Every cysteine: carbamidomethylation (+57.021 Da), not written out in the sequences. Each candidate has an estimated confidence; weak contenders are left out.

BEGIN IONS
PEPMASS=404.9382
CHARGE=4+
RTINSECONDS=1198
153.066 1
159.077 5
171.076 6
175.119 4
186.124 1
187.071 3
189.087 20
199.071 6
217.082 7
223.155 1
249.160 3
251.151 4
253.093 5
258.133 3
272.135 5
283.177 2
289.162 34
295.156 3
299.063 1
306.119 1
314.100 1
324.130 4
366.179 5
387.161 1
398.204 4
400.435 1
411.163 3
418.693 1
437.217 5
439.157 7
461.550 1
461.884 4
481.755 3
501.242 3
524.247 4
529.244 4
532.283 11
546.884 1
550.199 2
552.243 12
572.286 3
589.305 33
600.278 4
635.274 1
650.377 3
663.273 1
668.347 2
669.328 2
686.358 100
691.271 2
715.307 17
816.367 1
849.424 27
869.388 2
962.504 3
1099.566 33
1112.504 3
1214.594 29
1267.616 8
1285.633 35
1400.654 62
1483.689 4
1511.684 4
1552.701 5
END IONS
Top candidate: VEYTQM[Oxidation]YPGKDNR - 0.98
Mods: oxidation on M6
Mass error: -3.9 ppm
Intensity explained: 40%
Observed mass: 1615.724 Da
Annotated peaks: 175.119 = y1, 258.133 = y4-NH3²⁺, 272.135 = y2-NH3, 283.177 = int. PGK, 289.162 = y2, 295.156 = y5²⁺, 387.161 = y3-NH3, 398.204 = int. PGKD, 400.435 = precursor-H2O⁴⁺, 532.283 = y4, 589.305 = y5, 668.347 = y6-H2O, 669.328 = y6-NH3, 686.358 = y6, 849.424 = y7

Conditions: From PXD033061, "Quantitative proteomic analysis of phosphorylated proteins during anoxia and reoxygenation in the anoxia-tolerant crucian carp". Material from Carassius carassius was analysed. The enzyme used for digestion was trypsin. Tandem mass spectra were obtained on Q Exactive.